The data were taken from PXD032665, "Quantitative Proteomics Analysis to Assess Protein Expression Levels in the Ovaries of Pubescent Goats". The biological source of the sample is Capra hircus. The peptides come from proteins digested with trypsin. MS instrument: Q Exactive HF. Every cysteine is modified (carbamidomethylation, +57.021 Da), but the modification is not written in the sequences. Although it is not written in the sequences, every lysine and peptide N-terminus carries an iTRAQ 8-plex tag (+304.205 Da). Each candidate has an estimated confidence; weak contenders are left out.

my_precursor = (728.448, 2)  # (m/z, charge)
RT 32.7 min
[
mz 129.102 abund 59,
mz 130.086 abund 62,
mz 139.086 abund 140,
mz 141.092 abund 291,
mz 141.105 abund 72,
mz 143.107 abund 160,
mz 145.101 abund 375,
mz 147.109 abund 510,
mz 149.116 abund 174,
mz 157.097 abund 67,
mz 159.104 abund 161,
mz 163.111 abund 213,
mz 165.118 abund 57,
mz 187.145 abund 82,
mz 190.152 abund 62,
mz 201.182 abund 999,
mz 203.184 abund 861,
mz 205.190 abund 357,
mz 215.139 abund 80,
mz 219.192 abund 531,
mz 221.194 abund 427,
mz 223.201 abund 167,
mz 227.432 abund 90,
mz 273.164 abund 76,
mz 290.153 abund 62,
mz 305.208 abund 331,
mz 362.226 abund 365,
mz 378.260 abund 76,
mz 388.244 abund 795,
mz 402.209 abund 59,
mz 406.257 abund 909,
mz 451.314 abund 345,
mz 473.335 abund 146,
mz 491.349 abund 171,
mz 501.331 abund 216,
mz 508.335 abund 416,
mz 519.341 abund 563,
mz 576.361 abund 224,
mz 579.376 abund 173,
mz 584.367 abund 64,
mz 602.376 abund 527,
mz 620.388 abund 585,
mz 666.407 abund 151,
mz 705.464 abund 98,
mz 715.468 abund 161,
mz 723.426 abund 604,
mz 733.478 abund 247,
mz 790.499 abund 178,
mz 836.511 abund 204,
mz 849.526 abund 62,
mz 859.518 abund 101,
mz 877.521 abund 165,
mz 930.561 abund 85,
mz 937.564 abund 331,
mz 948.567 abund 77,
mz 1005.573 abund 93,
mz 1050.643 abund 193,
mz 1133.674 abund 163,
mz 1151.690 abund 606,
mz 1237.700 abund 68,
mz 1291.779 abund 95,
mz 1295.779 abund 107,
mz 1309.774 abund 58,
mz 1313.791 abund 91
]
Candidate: TITIGSAGK (0.50); else TLTIGSAGK (0.50)
Observed mass: 1454.881 Da
Annotation, taking the likeliest candidate: {"187.145": "internal IT-CO", "215.139": "internal IT", "362.226": "y5 2+", "378.260": "a1", "406.257": "b1", "451.314": "y1", "491.349": "a2", "501.331": "b2-H2O", "508.335": "y2", "519.341": "b2", "579.376": "y3", "602.376": "b3-H2O", "620.388": "b3", "666.407": "y4", "715.468": "b4-H2O", "723.426": "y5", "733.478": "b4", "790.499": "b5", "836.511": "y6", "849.526": "a6", "859.518": "b6-H2O", "877.521": "b6", "930.561": "b7-H2O", "937.564": "y7", "948.567": "b7", "1005.573": "b8", "1050.643": "y8"}